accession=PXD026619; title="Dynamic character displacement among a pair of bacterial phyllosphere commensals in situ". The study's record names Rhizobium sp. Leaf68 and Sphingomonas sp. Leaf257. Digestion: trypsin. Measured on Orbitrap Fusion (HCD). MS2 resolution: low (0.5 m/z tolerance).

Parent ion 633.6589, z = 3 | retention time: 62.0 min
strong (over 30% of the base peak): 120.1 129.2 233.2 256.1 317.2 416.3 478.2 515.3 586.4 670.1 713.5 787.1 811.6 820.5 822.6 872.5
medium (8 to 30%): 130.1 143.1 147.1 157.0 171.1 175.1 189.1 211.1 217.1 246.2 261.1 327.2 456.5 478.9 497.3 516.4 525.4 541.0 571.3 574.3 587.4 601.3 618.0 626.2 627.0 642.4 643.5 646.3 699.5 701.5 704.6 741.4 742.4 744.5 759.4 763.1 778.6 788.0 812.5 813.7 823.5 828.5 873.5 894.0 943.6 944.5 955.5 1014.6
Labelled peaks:
| m/z | ion |
|---|---|
| 120.1 | F immonium |
| 129.2 | a2 |
| 157.0 | b2 or y1-H2O |
| 175.1 | y1 |
| 246.2 | y2 |
| 256.1 | b3 |
| 317.2 | y3 |
| 327.2 | b4 |
| 478.9 | b10(2+) |
| 541.0 | y10(2+) |
| 574.3 | y5 |
| 626.2 | y12(2+) |
| 670.1 | y13(2+) |
| 713.5 | y14(2+) |
| 744.5 | y7 |
| 787.1 | y15(2+) |
| 822.6 | y16(2+) |
| 872.5 | y8 |
| 873.5 | y8 iso1 |
| 943.6 | y9 |
| 944.5 | y9 iso1 |
Possible sequences: {"GVVAFSSGNHAQGIAWAAR": "99%"}
Modified residues: none; Theoretical neutral mass: 1897.9547 Da; Error: +0.1 ppm; Explained intensity: 38%; Bond coverage: 13 of 18; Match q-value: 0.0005; Precursor neutral mass: 1897.955 Da; Residues whose order the peaks leave open: G1-V3, G8-N9, G13-I14, A15-W16